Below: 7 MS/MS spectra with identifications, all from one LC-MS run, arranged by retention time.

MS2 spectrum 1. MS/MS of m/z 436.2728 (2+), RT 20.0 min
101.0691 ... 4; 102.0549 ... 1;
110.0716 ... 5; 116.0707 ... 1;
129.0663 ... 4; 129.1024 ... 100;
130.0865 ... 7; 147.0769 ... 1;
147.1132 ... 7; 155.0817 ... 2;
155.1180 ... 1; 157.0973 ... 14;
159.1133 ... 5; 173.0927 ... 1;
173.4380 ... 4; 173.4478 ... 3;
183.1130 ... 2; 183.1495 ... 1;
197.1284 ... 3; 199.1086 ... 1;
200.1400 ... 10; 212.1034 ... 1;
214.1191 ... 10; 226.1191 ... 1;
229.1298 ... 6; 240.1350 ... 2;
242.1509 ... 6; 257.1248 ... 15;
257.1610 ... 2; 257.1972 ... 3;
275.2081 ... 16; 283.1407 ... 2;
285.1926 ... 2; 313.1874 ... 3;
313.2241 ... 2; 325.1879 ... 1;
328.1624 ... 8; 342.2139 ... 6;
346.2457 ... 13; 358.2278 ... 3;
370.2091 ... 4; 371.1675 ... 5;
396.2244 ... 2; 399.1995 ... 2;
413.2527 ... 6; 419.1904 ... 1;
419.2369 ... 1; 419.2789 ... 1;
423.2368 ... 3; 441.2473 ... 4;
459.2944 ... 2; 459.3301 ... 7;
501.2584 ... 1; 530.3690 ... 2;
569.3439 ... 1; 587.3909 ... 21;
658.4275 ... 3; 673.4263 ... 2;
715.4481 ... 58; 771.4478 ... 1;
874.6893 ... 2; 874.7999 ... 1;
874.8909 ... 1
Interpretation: GVGAGAIAKK (confidence 99%)
Molecular formula: C38H70N12O11
Calculated mass: 870.5287 Da
Mass error: +2.7 ppm
Cleavages seen: 8 of 9
Species: Homo sapiens
Interpreted peaks: 129.0663 internal-GA | 129.1024 a2 | 130.0865 y1-NH3 | 147.1132 y1 | 157.0973 b2 | 200.1400 internal-AK | 214.1191 b3 | 242.1509 internal-GAI | 257.1248 internal-GAGA | 257.1972 y2-H2O | 275.2081 y2 | 313.1874 internal-AGAI | 313.2241 internal-IAK | 346.2457 y3 | 358.2278 y8++ | 459.3301 y4 | 530.3690 y5 | 587.3909 y6 | 658.4275 y7 | 715.4481 y8

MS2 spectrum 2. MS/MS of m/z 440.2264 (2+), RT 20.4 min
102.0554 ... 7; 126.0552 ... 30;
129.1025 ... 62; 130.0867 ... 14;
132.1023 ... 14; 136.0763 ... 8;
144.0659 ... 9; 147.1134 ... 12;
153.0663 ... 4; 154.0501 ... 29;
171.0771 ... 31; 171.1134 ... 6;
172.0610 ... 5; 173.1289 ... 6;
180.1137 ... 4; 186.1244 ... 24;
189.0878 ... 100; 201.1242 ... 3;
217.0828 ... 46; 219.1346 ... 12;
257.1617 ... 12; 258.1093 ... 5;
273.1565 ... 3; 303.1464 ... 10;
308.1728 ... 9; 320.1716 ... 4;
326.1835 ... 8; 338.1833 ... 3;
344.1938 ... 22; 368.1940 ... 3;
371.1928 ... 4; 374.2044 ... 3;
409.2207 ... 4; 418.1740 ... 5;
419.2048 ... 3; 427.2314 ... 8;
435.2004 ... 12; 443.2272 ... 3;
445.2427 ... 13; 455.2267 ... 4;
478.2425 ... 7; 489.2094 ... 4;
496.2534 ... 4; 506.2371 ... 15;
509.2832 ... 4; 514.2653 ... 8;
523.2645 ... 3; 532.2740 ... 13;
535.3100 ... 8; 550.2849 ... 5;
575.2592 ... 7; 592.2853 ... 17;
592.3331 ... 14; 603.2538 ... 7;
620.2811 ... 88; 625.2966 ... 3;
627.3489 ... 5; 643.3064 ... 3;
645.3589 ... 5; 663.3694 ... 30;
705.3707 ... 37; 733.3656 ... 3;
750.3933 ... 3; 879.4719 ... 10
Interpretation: SEAGKSTSI (confidence 99%)
Molecular formula: C35H62N10O16
Calculated mass: 878.4345 Da
Mass error: +4.2 ppm
Cleavages seen: 5 of 8
Species: Homo sapiens
Interpreted peaks: 102.0554 Imm-E | 132.1023 y1 | 189.0878 a2 | 201.1242 y2-H2O | 217.0828 b2 | 219.1346 y2 | 257.1617 internal-AGK | 258.1093 internal-EAG | 273.1565 internal-GKS | 344.1938 internal-AGKS | 374.2044 internal-GKST | 455.2267 b5-H2O | 535.3100 y5 | 592.3331 y6 | 643.3064 b7-H2O | 645.3589 y7-H2O | 663.3694 y7

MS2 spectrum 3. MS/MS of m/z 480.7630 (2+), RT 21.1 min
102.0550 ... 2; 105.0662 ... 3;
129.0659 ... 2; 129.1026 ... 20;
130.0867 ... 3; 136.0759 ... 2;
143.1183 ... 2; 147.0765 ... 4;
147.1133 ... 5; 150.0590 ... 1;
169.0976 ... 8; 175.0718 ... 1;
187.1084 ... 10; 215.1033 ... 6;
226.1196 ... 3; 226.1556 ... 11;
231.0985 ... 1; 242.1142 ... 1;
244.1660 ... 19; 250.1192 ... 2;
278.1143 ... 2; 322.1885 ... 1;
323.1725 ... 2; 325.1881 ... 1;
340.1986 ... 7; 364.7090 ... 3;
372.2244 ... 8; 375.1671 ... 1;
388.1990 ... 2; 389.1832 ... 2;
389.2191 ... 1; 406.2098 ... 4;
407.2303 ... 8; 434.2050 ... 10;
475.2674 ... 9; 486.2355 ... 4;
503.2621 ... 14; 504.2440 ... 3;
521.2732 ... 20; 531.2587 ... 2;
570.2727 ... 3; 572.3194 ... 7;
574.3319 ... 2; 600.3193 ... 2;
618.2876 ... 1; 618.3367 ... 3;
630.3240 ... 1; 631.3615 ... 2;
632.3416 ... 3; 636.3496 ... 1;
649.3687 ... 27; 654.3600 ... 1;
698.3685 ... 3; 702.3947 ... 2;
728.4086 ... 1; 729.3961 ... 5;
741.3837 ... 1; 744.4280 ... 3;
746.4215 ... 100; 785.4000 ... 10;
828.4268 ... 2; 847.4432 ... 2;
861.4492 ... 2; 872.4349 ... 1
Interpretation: VDPKNYPK (confidence 99%)
Molecular formula: C44H69N11O13
Calculated mass: 959.5076 Da
Mass error: +4.0 ppm
Cleavages seen: 7 of 7
Species: Homo sapiens
Interpreted peaks: 129.1026 y1-H2O | 130.0867 y1-NH3 | 136.0759 Imm-Y | 147.1133 y1 | 187.1084 a2 | 215.1033 b2 | 226.1556 y2-H2O | 244.1660 y2 | 250.1192 internal-NY-CO | 278.1143 internal-NY | 325.1881 y5++ | 340.1986 internal-PKN | 375.1671 internal-NYP | 389.2191 y3-H2O | 406.2098 internal-KNY | 407.2303 y3 | 503.2621 y4-H2O | 504.2440 y4-NH3 | 521.2732 y4 | 600.3193 internal-PKNYP | 632.3416 y5-NH3 | 649.3687 y5 | 729.3961 y6-NH3 | 746.4215 y6 | 861.4492 y7

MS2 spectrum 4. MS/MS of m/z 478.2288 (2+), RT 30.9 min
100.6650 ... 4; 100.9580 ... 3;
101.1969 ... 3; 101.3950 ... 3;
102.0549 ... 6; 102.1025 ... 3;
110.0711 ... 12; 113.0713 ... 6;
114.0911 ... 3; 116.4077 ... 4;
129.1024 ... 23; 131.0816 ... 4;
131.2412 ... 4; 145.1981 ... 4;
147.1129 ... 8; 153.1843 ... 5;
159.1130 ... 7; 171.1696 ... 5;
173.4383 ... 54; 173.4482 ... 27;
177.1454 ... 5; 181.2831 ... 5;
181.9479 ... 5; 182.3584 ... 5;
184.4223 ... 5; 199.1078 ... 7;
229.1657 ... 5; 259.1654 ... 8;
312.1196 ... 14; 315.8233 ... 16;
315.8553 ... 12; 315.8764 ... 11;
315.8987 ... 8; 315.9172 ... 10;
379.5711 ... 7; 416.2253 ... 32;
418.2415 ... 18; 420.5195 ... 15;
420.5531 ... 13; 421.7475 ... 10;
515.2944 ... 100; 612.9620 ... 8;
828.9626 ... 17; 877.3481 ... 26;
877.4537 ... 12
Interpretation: (pyro)-QEAEPGSRV (confidence 90%)
Molecular formula: C39H62N12O16
Calculated mass: 954.4407 Da
Mass error: +2.5 ppm
Cleavages seen: 3 of 8
Species: Homo sapiens
Interpreted peaks: 102.0549 Imm-E | 312.1196 b3 | 418.2415 y4 | 515.2944 y5

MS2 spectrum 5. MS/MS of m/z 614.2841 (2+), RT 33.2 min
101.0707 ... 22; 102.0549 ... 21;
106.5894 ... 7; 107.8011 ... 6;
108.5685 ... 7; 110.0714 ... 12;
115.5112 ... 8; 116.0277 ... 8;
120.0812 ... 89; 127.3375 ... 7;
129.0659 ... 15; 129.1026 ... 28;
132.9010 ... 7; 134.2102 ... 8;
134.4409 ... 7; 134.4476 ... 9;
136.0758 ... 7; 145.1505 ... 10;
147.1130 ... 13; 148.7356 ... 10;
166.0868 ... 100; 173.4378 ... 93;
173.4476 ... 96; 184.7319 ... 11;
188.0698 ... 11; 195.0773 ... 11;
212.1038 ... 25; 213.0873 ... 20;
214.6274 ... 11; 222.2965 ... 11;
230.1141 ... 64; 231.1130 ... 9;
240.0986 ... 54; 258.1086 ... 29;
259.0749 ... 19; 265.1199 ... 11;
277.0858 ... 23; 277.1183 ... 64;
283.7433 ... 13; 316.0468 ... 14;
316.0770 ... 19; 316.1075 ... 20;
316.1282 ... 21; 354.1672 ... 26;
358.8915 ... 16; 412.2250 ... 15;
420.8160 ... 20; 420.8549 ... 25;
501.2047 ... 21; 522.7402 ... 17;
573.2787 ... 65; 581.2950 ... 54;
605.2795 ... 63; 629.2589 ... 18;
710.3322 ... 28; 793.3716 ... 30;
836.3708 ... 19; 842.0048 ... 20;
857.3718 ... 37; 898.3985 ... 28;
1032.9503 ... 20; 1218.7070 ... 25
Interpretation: QEIM(ox)EKGTEF (confidence 99%)
Molecular formula: C52H82N12O20S
Calculated mass: 1226.5489 Da
Mass error: +3.9 ppm
Cleavages seen: 5 of 9
Species: Homo sapiens
Interpreted peaks: 101.0707 a1 | 102.0549 Imm-E | 120.0812 Imm-F | 166.0868 y1 | 230.1141 a2 | 240.0986 b2-H2O | 258.1086 b2 | 259.0749 internal-M(ox)E-H2O | 277.0858 internal-M(ox)E | 277.1183 y2-H2O | 354.1672 b3-NH3 | 501.2047 b4-NH3 | 522.7402 b9-H2O++ | 581.2950 y5 | 605.2795 prec-H2O++ | 629.2589 b5-H2O | 710.3322 y6 | 793.3716 y7-CH4SO | 857.3718 y7

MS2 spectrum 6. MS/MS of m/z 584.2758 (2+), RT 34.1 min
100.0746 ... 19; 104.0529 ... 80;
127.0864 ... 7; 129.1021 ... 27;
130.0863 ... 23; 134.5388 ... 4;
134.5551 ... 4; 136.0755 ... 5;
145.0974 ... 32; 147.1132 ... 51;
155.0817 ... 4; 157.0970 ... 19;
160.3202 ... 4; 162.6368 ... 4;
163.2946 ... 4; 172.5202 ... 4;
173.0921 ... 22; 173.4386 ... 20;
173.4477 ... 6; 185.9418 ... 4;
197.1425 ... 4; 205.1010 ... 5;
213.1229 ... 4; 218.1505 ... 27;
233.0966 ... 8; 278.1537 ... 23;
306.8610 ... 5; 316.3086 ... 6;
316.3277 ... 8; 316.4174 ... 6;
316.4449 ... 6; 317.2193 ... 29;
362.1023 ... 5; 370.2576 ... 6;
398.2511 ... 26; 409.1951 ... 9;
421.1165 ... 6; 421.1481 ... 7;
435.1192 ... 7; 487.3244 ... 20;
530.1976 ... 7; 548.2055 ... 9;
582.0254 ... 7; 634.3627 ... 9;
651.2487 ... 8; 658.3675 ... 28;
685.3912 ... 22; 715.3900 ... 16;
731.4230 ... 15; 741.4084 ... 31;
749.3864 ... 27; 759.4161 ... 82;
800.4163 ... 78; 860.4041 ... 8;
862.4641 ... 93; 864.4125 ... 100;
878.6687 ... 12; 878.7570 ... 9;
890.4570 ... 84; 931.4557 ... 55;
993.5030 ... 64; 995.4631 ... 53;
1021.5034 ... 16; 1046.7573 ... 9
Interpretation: ATMDDM(ox)GLVAK (confidence 99%)
Molecular formula: C47H82N12O18S2
Calculated mass: 1166.5311 Da
Mass error: +5.0 ppm
Cleavages seen: 8 of 10
Species: Homo sapiens
Interpreted peaks: 104.0529 Imm-M | 129.1021 y1-H2O | 130.0863 y1-NH3 | 145.0974 a2 | 147.1132 y1 | 155.0817 b2-H2O | 173.0921 b2 | 218.1505 y2 | 317.2193 y3 | 362.1023 internal-MDD | 435.1192 internal-DDM(ox)G | 487.3244 y5 | 634.3627 y6 | 685.3912 y7-CH4SO | 749.3864 y7 | 800.4163 y8-CH4SO | 864.4125 y8 | 931.4557 y9-CH4SO | 995.4631 y9
Probable co-eluting peptide: RQIPYTMMK, 2+, precursor 584.31. Ions: 278.1537 y2 | 398.2511 b3 | 409.1951 y3 | 658.3675 b5 | 759.4161 b6 | 890.4570 b7 | 1021.5034 b8

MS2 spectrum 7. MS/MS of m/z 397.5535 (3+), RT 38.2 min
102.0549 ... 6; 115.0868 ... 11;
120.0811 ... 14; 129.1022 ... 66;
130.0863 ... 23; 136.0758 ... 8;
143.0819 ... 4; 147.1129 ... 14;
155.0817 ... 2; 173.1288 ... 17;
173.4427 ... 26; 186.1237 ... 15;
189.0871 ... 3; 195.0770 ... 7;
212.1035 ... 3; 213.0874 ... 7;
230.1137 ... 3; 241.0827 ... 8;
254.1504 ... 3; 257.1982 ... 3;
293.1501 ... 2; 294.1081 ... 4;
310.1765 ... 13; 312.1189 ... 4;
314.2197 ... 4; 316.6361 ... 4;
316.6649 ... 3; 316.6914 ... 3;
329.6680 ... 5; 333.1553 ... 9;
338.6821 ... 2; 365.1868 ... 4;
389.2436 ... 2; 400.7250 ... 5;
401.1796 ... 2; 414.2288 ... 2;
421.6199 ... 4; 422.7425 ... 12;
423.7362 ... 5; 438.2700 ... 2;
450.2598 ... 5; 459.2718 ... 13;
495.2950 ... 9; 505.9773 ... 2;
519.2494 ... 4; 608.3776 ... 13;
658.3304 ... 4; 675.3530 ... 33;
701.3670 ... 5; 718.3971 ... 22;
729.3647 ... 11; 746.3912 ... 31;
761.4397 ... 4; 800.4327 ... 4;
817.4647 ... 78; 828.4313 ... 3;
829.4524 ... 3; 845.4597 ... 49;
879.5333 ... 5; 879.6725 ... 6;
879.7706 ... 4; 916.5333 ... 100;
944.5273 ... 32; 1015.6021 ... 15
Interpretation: (pyro)-QEAASLLGKKY (confidence 90%)
Molecular formula: C54H87N13O17
Calculated mass: 1189.6343 Da
Mass error: +3.7 ppm
Cleavages seen: 6 of 10
Species: Homo sapiens
Interpreted peaks: 102.0549 Imm-E | 136.0758 Imm-Y | 213.0874 a2 | 241.0827 b2 | 293.1501 y2-NH3 | 294.1081 b3-H2O | 310.1765 y2 | 312.1189 b3 | 438.2700 y3 | 495.2950 y4 | 608.3776 y5 | 879.5333 y8

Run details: The sample was obtained from Homo sapiens. The spectra come from peptides that were not subjected to protease digestion. Note that the instrument was Orbitrap Fusion.